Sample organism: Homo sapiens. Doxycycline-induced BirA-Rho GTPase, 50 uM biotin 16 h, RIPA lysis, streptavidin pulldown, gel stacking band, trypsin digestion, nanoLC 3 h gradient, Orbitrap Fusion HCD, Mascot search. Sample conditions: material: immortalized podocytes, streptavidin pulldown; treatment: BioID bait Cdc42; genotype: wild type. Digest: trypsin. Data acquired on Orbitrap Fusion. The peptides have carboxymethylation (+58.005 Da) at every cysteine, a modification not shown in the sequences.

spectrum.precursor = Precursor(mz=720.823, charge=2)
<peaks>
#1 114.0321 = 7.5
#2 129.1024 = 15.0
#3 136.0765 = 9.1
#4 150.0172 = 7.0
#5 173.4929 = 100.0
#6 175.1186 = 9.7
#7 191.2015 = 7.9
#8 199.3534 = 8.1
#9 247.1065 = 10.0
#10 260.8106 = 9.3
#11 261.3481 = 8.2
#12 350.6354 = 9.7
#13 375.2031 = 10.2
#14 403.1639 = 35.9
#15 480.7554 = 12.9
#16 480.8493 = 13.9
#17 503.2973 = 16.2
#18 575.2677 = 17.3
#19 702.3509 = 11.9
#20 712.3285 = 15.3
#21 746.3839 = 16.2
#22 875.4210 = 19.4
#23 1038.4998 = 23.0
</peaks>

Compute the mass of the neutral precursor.
With 1.00728 as the proton mass, (m/z − 1.00728) × 2 = 1439.631 Da.

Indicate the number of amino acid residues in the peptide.
11 residues long.

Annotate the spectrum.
{"y1 +R": 175.1186, "y3 +AE": 375.2031, "y4 +K": 503.2973, "y6 +NE": 746.3839, "y7 +E": 875.4210, "y8 +Y": 1038.4998, "b3 +[-17.0265]-QYQ": 403.1639, "y9-NH3++": 575.2677, "a2": 247.1065, "parent-NH3++": 712.3285, "Y immonium": 136.0765}

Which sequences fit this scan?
{"[-17.0265]-QYQYENEKAER": 0.99}

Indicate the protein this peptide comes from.
Ankyrin repeat domain-containing protein 26 (ANKRD26, Q9UPS8), residues 1207 to 1217.

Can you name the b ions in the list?
b3.

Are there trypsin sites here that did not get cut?
The number of missed sites is 1: after K8.

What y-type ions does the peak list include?
y1, y3, y4, y6, y7 and y8.